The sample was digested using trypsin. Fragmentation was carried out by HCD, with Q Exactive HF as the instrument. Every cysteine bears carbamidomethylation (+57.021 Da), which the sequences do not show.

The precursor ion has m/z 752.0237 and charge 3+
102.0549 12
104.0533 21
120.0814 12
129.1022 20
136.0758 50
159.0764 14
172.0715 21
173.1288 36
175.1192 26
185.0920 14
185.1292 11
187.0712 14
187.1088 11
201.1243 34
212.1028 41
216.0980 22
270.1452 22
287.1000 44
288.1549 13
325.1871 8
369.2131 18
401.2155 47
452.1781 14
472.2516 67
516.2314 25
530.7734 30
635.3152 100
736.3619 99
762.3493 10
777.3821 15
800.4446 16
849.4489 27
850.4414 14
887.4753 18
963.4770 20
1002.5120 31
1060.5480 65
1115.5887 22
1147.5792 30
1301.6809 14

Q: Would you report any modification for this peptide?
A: No, none.

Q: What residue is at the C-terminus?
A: Residue: arginine (R).

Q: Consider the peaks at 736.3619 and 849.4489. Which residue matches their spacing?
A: The match is leucine or isoleucine (L/I): gap 113.0870, residue mass 113.0841.

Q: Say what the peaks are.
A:
y1 +R 175.12
y3 +PE 401.22
y4 +A 472.25
y5 +Y 635.32
y6 +T 736.36
y7 +L 849.45
y9 +PN 1060.55
y9++ 530.77
y10 +S 1147.58
b2 +GN 172.07
b3 +D 287.10
y15-H2O++ 850.44
SI-CO internal 173.13
SP internal 185.09
SI internal 201.12
PN internal 212.10
NT internal 216.10
PNL internal 325.19
immonium E 102.05
immonium Y 136.08

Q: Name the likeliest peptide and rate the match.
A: GNDYSILNTESPNLTYAPER (very high)

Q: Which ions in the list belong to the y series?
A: y1, y3, y4, y5, y6, y7, y9 and y10.

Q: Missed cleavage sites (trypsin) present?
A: No site was missed.